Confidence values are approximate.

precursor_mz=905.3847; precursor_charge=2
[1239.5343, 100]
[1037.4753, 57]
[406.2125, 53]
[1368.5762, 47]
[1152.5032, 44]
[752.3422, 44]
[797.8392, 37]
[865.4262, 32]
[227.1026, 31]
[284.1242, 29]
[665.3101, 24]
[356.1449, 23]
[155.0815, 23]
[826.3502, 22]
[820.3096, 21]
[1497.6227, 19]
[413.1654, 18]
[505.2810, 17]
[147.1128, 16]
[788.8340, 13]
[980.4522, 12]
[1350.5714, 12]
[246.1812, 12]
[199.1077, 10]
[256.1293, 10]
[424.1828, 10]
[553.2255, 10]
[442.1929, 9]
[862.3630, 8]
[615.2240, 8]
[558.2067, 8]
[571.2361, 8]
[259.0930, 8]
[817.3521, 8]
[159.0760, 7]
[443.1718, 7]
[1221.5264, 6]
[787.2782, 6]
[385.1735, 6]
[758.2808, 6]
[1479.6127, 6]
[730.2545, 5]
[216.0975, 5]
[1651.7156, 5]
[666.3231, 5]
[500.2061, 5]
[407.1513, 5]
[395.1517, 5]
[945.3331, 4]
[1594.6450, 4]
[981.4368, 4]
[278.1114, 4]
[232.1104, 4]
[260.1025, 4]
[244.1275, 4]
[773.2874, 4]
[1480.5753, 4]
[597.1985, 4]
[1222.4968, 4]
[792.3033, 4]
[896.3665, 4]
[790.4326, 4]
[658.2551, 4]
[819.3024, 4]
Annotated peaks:
147.1128 → y1
155.0815 → internal GP
159.0760 → b2
199.1077 → internal PE-CO
216.0975 → b3
227.1026 → internal PE
246.1812 → y2
259.0930 → internal EE
284.1242 → internal GPE
356.1449 → internal PEE
406.2125 → y3
413.1654 → internal GPEE
424.1828 → b5-H2O
442.1929 → b5
505.2810 → y4
553.2255 → b6-H2O
558.2067 → internal PEESD
571.2361 → b6
615.2240 → internal PEESDG
665.3101 → y5
752.3422 → y6
773.2874 → b8
788.8340 → y14-H2O++
797.8392 → y14++
817.3521 → y15-H2O++
826.3502 → y15++
865.4262 → y7
980.4522 → y8
1037.4753 → y9
1152.5032 → y10
1221.5264 → y11-H2O
1222.4968 → y11-NH3
1239.5343 → y11
1350.5714 → y12-H2O
1368.5762 → y12
1479.6127 → y13-H2O
1497.6227 → y13
Match: SAGPEESDGDLSC[Carbamidomethyl]VC[Carbamidomethyl]VK
Assignment confidence: very strong, 99%
Mods: carbamidomethylation on C13 and carbamidomethylation on C15
Theoretical neutral mass: 1808.7557 Da
Error: -0.5 ppm
Intensity explained: 84%
Cleavages seen: 15 of 16
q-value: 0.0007
Protein's organism: Mus musculus
Measured neutral mass: 1808.755 Da

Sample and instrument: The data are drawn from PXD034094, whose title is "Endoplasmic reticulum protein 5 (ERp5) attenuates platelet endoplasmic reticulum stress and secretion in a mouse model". The sample was obtained from Mus musculus. Sample conditions: genotype: wild type; material: platelet releasate; treatment: thrombin 0.5 U/ml; time: 5 min; sex: male. Enzyme used for proteolysis: trypsin. The mass spectrometer used was Q Exactive HF, with HCD as the fragmentation method.